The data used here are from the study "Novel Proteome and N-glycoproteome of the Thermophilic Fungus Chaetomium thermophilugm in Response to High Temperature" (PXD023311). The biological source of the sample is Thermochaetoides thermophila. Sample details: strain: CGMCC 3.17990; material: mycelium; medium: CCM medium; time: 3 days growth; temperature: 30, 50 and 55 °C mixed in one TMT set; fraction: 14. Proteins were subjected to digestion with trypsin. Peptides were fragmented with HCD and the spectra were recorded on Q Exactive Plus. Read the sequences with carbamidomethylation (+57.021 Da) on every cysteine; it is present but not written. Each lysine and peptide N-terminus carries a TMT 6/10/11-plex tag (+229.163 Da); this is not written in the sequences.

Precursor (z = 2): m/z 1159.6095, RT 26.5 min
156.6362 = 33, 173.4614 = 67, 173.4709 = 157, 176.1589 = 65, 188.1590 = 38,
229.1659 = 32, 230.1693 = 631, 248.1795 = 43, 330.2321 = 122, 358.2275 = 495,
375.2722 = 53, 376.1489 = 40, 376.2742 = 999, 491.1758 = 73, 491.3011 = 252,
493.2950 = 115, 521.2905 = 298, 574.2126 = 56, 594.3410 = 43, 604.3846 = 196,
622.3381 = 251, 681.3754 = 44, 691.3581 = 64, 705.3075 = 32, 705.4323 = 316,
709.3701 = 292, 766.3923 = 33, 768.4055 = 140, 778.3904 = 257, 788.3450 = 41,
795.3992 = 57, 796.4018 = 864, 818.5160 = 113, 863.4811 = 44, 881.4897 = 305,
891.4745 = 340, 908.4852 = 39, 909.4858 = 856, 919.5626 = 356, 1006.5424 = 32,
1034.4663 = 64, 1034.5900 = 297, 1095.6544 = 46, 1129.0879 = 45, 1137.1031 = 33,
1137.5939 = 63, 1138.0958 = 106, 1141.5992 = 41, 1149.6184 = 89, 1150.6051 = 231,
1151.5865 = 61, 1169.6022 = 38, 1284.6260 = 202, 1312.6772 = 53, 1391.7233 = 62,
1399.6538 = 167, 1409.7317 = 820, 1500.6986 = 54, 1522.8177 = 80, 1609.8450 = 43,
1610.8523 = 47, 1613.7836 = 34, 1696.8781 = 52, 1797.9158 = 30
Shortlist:
  QYTSSLPYDDTLTLDK (99%)
Formula: C98[13C]8H166N20[15N]2O35
Matched intensity: 90%
Organism: Chaetomium thermophilum
Order not fixed by the main ion series: none
Fragment ions: 376.2742 is y1, 796.4018 is b5, 909.4858 is b6, 1409.7317 is y10, 230.1693 is cleaved tag, 358.2275 is b1, 919.5626 is y6, 891.4745 is b6-H2O, 705.4323 is y4, 881.4897 is a6, 521.2905 is b2, 1034.5900 is y7, 709.3701 is b4, 778.3904 is b5-H2O, 491.3011 is y2, 622.3381 is b3, 1150.6051 is precursor-H2O^2, 1284.6260 is b9, 604.3846 is y3, 1399.6538 is b10, 768.4055 is a5, 330.2321 is a1, 493.2950 is a2, 818.5160 is y5, 1149.6184 is y8, 1522.8177 is y11, 491.1758 is internal PYDD, 691.3581 is b4-H2O, 1391.7233 is y10-H2O, 1151.5865 is b8-H2O, 1500.6986 is b11, 1312.6772 is y9, 1696.8781 is y13, 1610.8523 is y12 iso1, 681.3754 is a4, 594.3410 is a3, 1609.8450 is y12, 1141.5992 is a8, 376.1489 is internal PYD, 1169.6022 is b8, 1613.7836 is b12, 705.3075 is internal PYDDTL, 1006.5424 is b7, 1797.9158 is y14